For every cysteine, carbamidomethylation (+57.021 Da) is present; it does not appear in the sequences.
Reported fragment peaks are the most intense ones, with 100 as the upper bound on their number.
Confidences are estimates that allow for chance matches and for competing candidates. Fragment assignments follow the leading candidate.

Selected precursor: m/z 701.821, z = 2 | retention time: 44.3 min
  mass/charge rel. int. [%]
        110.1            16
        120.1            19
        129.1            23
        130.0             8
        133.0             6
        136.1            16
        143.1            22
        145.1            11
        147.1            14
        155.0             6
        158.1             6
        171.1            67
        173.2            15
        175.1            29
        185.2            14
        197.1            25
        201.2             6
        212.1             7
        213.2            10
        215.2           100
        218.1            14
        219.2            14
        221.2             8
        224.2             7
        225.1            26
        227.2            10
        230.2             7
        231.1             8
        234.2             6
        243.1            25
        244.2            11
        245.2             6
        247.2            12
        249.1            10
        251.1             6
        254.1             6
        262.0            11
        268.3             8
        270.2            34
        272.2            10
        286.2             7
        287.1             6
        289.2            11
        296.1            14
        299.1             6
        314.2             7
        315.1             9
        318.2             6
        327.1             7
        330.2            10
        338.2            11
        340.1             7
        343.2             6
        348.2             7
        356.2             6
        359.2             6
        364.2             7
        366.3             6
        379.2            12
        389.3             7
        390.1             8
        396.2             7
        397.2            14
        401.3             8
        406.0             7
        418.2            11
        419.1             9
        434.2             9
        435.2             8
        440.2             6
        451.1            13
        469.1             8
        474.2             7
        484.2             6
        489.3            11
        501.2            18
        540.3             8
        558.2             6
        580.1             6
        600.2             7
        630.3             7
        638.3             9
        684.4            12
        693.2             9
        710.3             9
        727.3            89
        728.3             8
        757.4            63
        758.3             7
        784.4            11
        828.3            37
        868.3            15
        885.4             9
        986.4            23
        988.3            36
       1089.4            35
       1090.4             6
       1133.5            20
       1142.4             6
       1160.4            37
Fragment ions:
m/z 175.1: y1 +R
m/z 338.2: y2 +Y
m/z 501.2: y3 +Y
m/z 630.3: y4 +E
m/z 727.3: y5 +P
m/z 364.2: y5^2
m/z 828.3: y6 +T
m/z 988.3: y7 +C
m/z 1089.4: y8 +T
m/z 1160.4: y9 +A
m/z 243.1: b2 +EI
m/z 314.2: b3 +A
m/z 158.1: y1-17
m/z 484.2: y3-17
m/z 710.3: y5-17
m/z 1142.4: y9-18
m/z 225.1: b2-18
m/z 296.1: b3-18
m/z 397.2: b4-18
m/z 215.2: a2
m/z 286.2: a3
m/z 136.1: Imm-Y
m/z 728.3: y5+i
m/z 1090.4: y8+i
Peptide candidates:
* EIATCTPEYYR: 0.50
* ELATCTPEYYR: 0.50
Leucine and isoleucine cannot be told apart here.
Measured neutral mass: 1401.627 Da

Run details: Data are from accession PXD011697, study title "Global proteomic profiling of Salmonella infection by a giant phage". The material is from Salmonella phage SPN3US. The sample: material: cells; medium: M9CA medium with glucose. The protease used was trypsin. Recorded on Orbitrap Fusion Lumos. Fragment m/z values are accurate only to about 0.5.